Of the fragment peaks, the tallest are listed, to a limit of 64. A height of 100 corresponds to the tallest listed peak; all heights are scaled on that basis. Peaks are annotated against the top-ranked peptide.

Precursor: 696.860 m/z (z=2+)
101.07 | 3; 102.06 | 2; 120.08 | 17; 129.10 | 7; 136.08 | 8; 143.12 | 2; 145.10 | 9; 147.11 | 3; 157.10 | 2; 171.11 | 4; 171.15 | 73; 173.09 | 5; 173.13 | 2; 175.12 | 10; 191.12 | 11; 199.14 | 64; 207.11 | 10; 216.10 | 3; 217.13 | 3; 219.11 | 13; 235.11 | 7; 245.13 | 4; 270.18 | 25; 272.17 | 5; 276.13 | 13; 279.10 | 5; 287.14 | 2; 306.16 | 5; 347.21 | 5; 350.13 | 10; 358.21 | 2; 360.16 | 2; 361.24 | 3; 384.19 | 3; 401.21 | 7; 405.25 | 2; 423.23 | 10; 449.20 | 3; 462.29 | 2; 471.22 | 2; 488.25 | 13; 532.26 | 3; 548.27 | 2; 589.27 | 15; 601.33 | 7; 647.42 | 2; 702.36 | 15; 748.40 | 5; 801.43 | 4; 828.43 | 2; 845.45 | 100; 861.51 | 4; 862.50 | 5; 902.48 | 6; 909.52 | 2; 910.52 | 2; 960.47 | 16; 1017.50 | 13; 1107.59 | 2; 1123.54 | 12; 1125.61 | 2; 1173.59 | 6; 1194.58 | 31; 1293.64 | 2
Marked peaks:
y1 +R 175.12
y3 +PE 401.21
y4 +S 488.25
y5 +L 601.33
y6 +F 748.40
y7 +P 845.45
y7^2 423.23
y8 +D 960.47
y9 +Y 1123.54
y10 +A 1194.58
y11 +V 1293.64
b2 +VV 199.14
b3 +A 270.18
b5 +YD 548.27
y2-17 287.14
y3-17 384.19
y4-17 471.22
y10-17^2 589.27
a2 171.15
internal-VA-28 143.12
internal-VA 171.11
internal-AY-28 207.11
internal-PF-28 217.13
internal-AY 235.11
internal-PF 245.13
internal-YD 279.10
internal-AYD 350.13
internal-PFL 358.21
internal-DPF 360.16
internal-VAYD 449.20
E immonium 102.06
F immonium 120.08
Y immonium 136.08
Ranking:
#1 VVAYDPFLSPER [0.99]
Intensity explained: 75%; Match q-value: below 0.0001; Protein: D-3-phosphoglycerate dehydrogenase (CCNA_03322, A0A0H3CCT7); Taxon: Caulobacter vibrioides; Order taken from the database: P10-E11
Another precursor seems to contribute: TAGLRPLAEGGTVSQALTTLK [z=3] - y1 147.11, b2 173.09, y3 361.24, y4 462.29, y8 861.51, b9 909.52

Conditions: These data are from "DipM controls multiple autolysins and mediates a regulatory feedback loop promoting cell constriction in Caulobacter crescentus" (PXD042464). The analysed material came from Caulobacter vibrioides. The sample: strain: NA1000 derivative; material: cells; extract: anti-FLAG co-immunoprecipitation after formaldehyde crosslinking. enzyme=trypsin. Instrument: Q Exactive Plus; fragmentation: HCD.